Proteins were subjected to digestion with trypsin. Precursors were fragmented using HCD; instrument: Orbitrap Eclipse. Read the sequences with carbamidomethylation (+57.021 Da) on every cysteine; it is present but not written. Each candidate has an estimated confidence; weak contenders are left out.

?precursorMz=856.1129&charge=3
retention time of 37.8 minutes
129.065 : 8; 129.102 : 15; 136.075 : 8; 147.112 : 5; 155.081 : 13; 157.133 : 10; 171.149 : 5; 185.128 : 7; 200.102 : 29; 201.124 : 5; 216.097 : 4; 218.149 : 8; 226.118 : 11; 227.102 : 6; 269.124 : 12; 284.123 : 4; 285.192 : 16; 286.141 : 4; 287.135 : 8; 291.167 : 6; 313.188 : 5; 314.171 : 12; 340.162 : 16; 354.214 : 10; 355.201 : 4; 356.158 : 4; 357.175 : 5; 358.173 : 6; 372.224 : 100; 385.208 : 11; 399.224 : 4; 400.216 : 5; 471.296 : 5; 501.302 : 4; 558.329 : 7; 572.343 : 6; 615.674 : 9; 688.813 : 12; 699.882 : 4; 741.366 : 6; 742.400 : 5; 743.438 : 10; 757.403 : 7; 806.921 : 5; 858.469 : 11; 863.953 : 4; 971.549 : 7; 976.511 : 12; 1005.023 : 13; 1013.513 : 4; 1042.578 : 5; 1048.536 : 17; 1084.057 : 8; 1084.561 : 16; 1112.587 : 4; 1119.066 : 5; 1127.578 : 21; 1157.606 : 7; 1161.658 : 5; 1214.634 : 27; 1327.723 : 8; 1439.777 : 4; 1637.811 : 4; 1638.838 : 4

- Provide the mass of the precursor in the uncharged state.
  2565.317 Da, i.e. (m/z − 1.00728) × 3.

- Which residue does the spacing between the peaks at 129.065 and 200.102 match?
  Gap of 71.037 observed, consistent with residue mass 71.037 for alanine (A).

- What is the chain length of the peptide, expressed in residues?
  Residues: 27.

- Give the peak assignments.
  y4 372.224 | b3 200.102 | y23++ 1127.578 | y22++ isotope 1084.561 | a4 285.192 | y1-H2O 129.102 | y20++ 1005.023 | internal GP 155.081 | y19++ 976.511 | internal PGA 226.118 | y4-H2O 354.214 | internal AI-CO 157.133 | y2 218.149 | y22++ 1084.057 | b2 129.065 | internal AI 185.128 | y6 572.343 | internal PE 227.102 | y15++ 742.400 | y2-NH3 201.124 | y11 1161.658 | y16++ 806.921 | b5 400.216 | y1 147.112 | b4 313.188 | y23-NH3++ 1119.066 | y5 471.296 | internal ASG 216.097 | internal GPE 284.123 | y4-NH3 355.201

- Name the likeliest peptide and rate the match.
  1. AGAISASGPELEGAGHSKFQVTVPGAK: 99%